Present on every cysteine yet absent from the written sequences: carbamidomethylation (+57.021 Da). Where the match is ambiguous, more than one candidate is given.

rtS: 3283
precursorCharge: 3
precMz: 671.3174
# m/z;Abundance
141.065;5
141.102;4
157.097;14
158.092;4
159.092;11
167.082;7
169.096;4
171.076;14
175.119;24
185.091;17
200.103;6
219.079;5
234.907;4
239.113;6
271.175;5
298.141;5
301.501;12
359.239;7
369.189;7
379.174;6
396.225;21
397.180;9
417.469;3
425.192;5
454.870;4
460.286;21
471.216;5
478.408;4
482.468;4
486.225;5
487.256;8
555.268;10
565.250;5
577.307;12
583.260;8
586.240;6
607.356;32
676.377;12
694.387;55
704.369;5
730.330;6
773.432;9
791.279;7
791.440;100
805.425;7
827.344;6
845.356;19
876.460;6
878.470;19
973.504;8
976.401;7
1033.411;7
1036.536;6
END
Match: GTTHWFDMGTSPSFTAIR [very strong]
Modified residues: none
Formula: C90H130N24O27S
Precursor mass error: +2.3 ppm
Share of listed intensity explained: 79%
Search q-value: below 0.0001
Interpreted peaks: 141.065 (b2-H2O) | 157.097 (internal-SP-CO) | 158.092 (y1-NH3) | 159.092 (imm(W)) | 167.082 (internal-SP-H2O) | 175.119 (y1) | 185.091 (internal-SP) | 239.113 (internal-TH) | 271.175 (y2-NH3) | 359.239 (y3) | 369.189 (a4) | 379.174 (b4-H2O) | 396.225 (y7++) | 397.180 (b4) | 425.192 (internal-THW) | 460.286 (y4) | 471.216 (internal-HWF) | 555.268 (a5) | 565.250 (b5-H2O) | 583.260 (b5) | 586.240 (internal-HWFD) | 607.356 (y5) | 676.377 (y6-H2O) | 694.387 (y6) | 730.330 (b6) | 773.432 (y7-H2O) | 791.440 (y7) | 827.344 (b15++) | 845.356 (b7) | 878.470 (y8) | 976.401 (b8) | 1033.411 (b9) | 1036.536 (y10)

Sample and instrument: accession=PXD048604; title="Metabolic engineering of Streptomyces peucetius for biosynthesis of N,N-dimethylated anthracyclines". The sample originates from Streptomyces peucetius subsp. caesius. The proteins had been digested by trypsin. MS/MS on Q Exactive HF, fragmentation by HCD.